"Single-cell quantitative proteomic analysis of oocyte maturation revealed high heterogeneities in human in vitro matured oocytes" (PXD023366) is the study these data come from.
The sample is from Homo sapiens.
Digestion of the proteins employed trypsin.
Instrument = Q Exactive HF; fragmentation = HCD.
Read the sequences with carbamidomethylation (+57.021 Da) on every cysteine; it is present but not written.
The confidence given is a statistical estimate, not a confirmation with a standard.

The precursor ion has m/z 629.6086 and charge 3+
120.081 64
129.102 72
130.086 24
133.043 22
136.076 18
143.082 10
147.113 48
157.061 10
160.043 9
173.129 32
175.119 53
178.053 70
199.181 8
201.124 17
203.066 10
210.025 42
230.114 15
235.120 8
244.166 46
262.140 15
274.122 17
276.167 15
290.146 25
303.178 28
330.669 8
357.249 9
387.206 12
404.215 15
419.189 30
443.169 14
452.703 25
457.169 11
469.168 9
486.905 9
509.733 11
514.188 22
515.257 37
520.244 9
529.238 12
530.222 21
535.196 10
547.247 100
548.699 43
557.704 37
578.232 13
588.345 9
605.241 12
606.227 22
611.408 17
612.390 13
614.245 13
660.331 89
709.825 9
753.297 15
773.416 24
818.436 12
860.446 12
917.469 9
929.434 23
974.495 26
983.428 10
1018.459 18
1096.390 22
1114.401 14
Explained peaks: 120.081 [immonium F], 133.043 [immonium C(cam)], 173.129 [SL-CO internal], 175.119 [y1+], 201.124 [SL internal], 203.066 [b2+], 290.146 [y2+], 330.669 [y5++], 419.189 [y3+], 457.169 [b7++], 469.168 [b4+], 514.188 [b9++], 529.238 [y4-H2O+], 530.222 [y4-NH3+], 547.247 [y4+], 548.699 [b10-H2O++], 557.704 [b10++], 578.232 [a5+], 605.241 [b11-H2O++], 606.227 [b5+], 614.245 [b11++], 660.331 [y5+], 709.825 [y12++], 753.297 [b6+], 773.416 [y6+], 860.446 [y7+], 917.469 [y8+], 974.495 [y9+], 1096.390 [b10-H2O+], 1114.401 [b10+]
Hits: {"SDEHHFCGGSLIQEDR": "high"}
Modifications: only the fixed ones
Molecular formula: C77H115N25O29S
Precursor mass error: +1.4 ppm
Explained intensity: 53%
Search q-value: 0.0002
Source protein: Ovochymase-1 (OVCH1, Q7RTY7)
Neutral mass: 1885.804 Da
Order taken from the database: S1-D2, E3-H4